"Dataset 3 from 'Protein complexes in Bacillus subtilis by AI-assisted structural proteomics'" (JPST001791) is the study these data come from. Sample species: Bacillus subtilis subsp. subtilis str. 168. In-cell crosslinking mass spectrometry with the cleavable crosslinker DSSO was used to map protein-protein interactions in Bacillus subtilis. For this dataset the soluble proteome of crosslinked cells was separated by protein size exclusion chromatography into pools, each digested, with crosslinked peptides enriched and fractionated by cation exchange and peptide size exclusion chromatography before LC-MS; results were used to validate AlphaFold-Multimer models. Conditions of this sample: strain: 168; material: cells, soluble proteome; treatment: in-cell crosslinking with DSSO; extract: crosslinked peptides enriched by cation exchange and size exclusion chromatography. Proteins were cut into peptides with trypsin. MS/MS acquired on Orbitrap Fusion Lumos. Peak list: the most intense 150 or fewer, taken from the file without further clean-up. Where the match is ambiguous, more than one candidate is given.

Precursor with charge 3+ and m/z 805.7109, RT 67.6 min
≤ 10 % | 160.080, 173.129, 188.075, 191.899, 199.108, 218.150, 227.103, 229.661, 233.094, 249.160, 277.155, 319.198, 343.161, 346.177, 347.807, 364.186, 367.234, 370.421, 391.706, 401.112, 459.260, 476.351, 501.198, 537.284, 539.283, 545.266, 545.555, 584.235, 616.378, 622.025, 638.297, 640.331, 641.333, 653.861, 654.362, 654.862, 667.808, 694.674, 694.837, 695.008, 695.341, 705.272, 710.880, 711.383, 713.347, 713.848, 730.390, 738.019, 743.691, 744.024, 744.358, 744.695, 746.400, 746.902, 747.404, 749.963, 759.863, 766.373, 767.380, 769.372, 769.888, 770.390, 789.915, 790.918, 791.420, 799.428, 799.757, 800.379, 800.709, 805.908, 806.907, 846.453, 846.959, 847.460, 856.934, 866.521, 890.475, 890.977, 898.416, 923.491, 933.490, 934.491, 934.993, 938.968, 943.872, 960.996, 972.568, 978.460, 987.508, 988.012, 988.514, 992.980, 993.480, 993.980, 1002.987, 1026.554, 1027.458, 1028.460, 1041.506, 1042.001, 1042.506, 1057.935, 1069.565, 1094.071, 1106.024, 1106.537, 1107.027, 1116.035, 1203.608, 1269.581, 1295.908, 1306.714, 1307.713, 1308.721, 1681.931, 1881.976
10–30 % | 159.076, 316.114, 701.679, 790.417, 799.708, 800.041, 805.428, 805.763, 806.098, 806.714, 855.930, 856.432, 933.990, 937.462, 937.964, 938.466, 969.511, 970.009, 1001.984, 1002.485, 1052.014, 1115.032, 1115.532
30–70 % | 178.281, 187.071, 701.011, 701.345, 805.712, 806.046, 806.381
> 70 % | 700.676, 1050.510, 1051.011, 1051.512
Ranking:
  GEEPEYTALRELEEETGYTAK - 99%
Modified residues: none
Share of listed intensity explained: 71%
Bond coverage: 16 of 20
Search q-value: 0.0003
Source protein: ADP-ribose pyrophosphatase (nudF, P54570)
Location: 82-102
Taxon: Bacillus subtilis
Residues whose order the peaks leave open: G1-E2, T7-A8, G17-Y18, A20-K21
Annotated peaks:
a2	159.076
a2 M+1	160.080
b2	187.071
b2 M+1	188.075
int. EP-CO	199.108
y2	218.150
int. EP	227.103
b3	316.114
y3	319.198
y5	539.283
b11++	638.297
y6	640.331
y6 M+1	641.333
b12++	694.837
b12++ M+1	695.341
y18+++	700.676
y18+++ M+1	701.011
y18+++ M+2	701.345
y18+++ M+3	701.679
b6	705.272
y12++	713.347
y12++ M+1	713.848
y19+++	743.691
y19+++ M+1	744.024
y19+++ M+2	744.358
y19+++ M+3	744.695
y7	769.372
y13++	769.888
y13++ M+1	770.390
prec-H2O+++	799.708
prec-H2O+++ M+1	800.041
prec-H2O+++ M+2	800.379
prec-H2O+++ M+3	800.709
prec+++	805.712
prec+++ M+1	806.046
prec+++ M+2	806.381
prec+++ M+3	806.714
y15++	855.930
y15++ M+1	856.432
y15++ M+2	856.934
y8	898.416
y16++	937.462
y16++ M+1	937.964
y16++ M+2	938.466
y16++ M+3	938.968
y17-H2O++	992.980
y17-H2O++ M+1	993.480
y17-H2O++ M+2	993.980
y17++	1001.984
y17++ M+1	1002.485
y17++ M+2	1002.987
y9	1027.458
y9 M+1	1028.460
y18-H2O++	1041.506
y18-H2O++ M+1	1042.001
y18-H2O++ M+2	1042.506
y18++	1050.510
y18++ M+1	1051.011
y18++ M+2	1051.512
y18++ M+3	1052.014
y19-H2O++	1106.024
y19++	1115.032
y19++ M+1	1115.532
y19++ M+2	1116.035
y11	1269.581